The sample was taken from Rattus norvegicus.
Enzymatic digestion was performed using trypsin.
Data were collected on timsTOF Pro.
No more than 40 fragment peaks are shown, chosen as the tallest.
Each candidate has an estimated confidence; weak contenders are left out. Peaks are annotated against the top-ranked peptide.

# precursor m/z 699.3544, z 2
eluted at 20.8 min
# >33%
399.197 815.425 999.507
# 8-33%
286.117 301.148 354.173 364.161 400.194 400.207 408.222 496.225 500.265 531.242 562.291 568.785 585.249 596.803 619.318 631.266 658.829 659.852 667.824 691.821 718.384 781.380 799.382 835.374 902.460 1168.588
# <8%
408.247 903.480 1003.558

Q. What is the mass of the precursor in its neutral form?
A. 1396.694 Da, which is the difference m/z − 1.00728 multiplied by 2.

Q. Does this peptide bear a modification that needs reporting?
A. No, none to report.

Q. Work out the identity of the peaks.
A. 562.291: y5+, 619.318: y6+, 718.384: y7+, 815.425: y8+, 408.222: y8++, 902.460: y9+, 999.507: y10+, 500.265: y10++, 286.117: b3+, 399.197: b4+, 301.148: internal NSV

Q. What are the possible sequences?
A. GNNLPSPVGNSVSR
Confidence: 99%

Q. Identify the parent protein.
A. Formin-like 2 (Fmnl2, A0ABK0LBX3), residues 178 to 191; it is shared, with other genes numbering 1.